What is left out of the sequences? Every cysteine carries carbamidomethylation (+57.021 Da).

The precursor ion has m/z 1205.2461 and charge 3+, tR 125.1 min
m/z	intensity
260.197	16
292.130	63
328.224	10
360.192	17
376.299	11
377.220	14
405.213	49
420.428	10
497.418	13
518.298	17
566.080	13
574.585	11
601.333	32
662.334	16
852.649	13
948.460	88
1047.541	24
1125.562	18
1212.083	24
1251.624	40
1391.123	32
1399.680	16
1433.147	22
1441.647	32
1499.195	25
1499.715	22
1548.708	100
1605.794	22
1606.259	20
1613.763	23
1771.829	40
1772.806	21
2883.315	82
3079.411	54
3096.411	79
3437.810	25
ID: SGFLLTLTDDEGDVHELGTNTFGFVSAQSADEIK, 90%
PTMs: none; Chemical formula: C158H241N39O58; Precursor mass error: +1.6 ppm; Share of listed intensity explained: 71%; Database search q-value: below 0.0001; Neutral mass: 3612.716 Da; Order taken from the database: S1-F3, T6-L7, D9-D13, V14-L17, G18-T19, T21-F22, G23-F24, S26-Q28, S29-E32, I33-K34
Fragment matches: y2 at 260.197 | b3 at 292.130 | int LLT at 328.224 | a4 at 377.220 | b4 at 405.213 | b5 at 518.298 | b6-18 at 601.333 | y6 at 662.334 | y9 at 948.460 | y10 at 1047.541 | y21(2+) at 1125.562 | y12 at 1251.624 | y26(2+) at 1391.123 | y27-17(2+) at 1433.147 | y27(2+) at 1441.647 | y14 at 1499.715 | y29(2+) at 1548.708 | y15 at 1613.763 | y17 at 1771.829 | y29-17 at 3079.411 | y29 at 3096.411

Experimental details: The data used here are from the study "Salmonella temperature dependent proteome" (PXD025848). The sample derives from Salmonella enterica subsp. enterica serovar Typhimurium str. 14028S. Experimental condition: strain: 14028s (NCTC 12023); genotype: wild type; material: whole cell lysate; treatment: growth temperature 20 °C; medium: LB medium. Proteolysis: trypsin. The instrument used was Q Exactive.